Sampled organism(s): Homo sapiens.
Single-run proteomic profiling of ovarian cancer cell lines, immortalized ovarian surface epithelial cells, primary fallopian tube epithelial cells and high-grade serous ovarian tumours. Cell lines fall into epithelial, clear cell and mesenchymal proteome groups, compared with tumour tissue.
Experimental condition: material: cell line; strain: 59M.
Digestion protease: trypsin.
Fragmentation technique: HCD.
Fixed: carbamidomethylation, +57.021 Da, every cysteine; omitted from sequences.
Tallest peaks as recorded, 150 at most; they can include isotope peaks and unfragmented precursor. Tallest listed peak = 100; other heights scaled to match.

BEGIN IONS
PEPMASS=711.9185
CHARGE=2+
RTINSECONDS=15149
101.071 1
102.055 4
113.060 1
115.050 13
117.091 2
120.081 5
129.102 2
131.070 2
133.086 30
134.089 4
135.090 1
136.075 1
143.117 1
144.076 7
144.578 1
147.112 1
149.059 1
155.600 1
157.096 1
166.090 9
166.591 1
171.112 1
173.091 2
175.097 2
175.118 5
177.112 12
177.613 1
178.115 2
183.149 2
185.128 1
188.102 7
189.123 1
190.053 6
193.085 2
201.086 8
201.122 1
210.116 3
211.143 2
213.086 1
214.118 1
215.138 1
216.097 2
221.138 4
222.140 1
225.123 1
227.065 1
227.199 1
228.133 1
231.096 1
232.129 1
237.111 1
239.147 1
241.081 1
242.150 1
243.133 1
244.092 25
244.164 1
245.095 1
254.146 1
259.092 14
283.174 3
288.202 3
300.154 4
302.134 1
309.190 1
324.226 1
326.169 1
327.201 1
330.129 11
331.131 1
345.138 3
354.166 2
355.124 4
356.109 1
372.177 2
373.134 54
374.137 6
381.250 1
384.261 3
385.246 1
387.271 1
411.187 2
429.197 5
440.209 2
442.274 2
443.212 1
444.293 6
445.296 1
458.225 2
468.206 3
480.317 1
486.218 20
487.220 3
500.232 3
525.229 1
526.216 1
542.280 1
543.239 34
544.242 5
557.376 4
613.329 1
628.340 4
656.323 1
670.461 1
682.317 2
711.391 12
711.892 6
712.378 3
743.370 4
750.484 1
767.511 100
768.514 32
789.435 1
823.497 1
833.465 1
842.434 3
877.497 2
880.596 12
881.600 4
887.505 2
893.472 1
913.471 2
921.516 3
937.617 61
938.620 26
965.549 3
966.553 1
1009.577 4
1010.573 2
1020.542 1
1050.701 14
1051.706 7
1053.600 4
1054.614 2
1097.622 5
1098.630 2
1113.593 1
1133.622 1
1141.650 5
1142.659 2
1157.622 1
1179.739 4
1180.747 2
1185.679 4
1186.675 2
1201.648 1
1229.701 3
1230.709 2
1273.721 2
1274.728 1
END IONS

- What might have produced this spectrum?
  [+43.0058]-AEELGLPILGVLR (99%)

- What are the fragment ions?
  175.12 y1; 288.20 y2; 387.27 y3; 444.29 y4; 557.38 y5; 670.46 y6; 767.51 y7; 384.26 y7^2; 880.60 y8; 937.62 y9; 1050.70 y10; 1179.74 y11; 115.05 b1; 244.09 b2; 373.13 b3; 486.22 b4; 543.24 b5; 656.32 b6; 750.48 y7-NH3; 355.12 b3-H2O; 468.21 b4-H2O; 525.23 b5-H2O; 216.10 a2; 345.14 a3; 458.23 a4; 129.10 int. GV-CO; 143.12 int. LG-CO; 157.10 int. GV; 171.11 int. LG; 183.15 int. LP-CO; 211.14 int. LP; 215.14 int. EL-CO; 225.12 int. EL-H2O; 231.10 int. EE-CO; 241.08 int. EE-H2O; 243.13 int. EL; 259.09 int. EE; 300.15 int. ELG; 324.23 int. LPI; 354.17 int. EEL-H2O; 372.18 int. EEL; 381.25 int. LGLP; 429.20 int. EELG; 480.32 int. PILGV; 102.06 E immonium; 245.10 b2 13C; 374.14 b3 13C; 445.30 y4 13C; 487.22 b4 13C; 544.24 b5 13C; 768.51 y7 13C; 881.60 y8 13C; 938.62 y9 13C; 1051.71 y10 13C; 1180.75 y11 13C

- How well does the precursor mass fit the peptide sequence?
  We calculate m/z 711.9194, so the error is -1.2 ppm.

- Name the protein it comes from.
  3-ketoacyl-CoA thiolase, peroxisomal (ACAA1, P09110), residues 293 to 305.